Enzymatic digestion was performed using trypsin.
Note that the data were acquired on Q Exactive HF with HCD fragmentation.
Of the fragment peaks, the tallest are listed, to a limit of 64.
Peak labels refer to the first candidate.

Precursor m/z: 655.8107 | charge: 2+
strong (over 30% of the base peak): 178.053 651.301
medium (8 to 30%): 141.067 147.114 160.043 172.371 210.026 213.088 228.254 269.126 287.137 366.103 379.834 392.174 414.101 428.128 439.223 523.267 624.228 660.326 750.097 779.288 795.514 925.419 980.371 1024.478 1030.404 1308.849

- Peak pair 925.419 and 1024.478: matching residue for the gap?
  The peaks are 99.059 apart, matching valine (V) with residue mass 99.068.

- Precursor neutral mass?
  With 1.00728 as the proton mass, (m/z − 1.00728) × 2 = 1309.607 Da.

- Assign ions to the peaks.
  y1 147.114
b3-H2O 269.126
b3 287.137
y3 439.223
b5 523.267
y5 651.301
b6 660.326
y7 925.419
y8 1024.478

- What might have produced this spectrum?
  ANTVHHPDYEK 0.99

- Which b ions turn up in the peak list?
  b3, b5 and b6.

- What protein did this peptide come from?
  Failed axon connections (DBV15_04707, A0A4S2KD03, Temnothorax longispinosus), residues 259 to 269.

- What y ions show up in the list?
  y1, y3, y5, y7 and y8.